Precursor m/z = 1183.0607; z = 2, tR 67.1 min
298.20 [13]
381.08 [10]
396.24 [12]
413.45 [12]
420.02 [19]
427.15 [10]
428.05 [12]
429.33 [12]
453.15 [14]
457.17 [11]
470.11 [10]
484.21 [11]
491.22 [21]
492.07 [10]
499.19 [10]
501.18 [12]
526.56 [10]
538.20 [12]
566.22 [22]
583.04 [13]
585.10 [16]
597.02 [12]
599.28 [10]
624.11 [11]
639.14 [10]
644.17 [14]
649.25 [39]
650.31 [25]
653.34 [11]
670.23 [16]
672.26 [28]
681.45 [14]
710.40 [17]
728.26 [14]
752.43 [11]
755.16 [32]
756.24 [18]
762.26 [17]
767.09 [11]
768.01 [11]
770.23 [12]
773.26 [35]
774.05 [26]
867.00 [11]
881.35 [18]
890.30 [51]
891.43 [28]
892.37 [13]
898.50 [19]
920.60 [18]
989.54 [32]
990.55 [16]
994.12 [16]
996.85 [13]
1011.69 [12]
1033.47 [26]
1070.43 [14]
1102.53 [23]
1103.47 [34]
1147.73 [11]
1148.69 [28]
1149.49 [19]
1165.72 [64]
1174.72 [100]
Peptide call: STGEC[+57.0215]HTFLDDIVGAISAAASSR (prob. 0.99)
Mods: carbamidomethylation on C5 | Formula: C98H157N29O37S | Mass error: +2.2 ppm | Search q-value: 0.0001 | Source protein: Uncharacterized protein YutG (yutG, O32124) | Location: 135-157 | Protein's organism: Bacillus subtilis | Residues the ladder does not order: S1-H6, F8-L9, G14-A15, S17-A18, A20-R23
Peak identities:
420.02 → y4+
491.22 → y5+
644.17 → a6+
649.25 → y7+
672.26 → b6+
755.16 → b7-H2O+
756.24 → b7-H2O+ iso1
762.26 → y8+
773.26 → b7+
890.30 → y10+
891.43 → y10+ iso1
989.54 → y11+
990.55 → y11+ iso1
1033.47 → b9+
1102.53 → y12+

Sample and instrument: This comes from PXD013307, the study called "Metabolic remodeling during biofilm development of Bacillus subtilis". Taxon: Bacillus subtilis subsp. subtilis NCIB 3610 = ATCC 6051 = DSM 10. Recorded for this sample: strain: NCIB 3610; material: pellicle biofilm cells; time: 32 h. Peptides were generated by digestion with trypsin. The experiment used HCD for fragmentation. Fragments were measured at unit resolution, so match them within 0.5 m/z.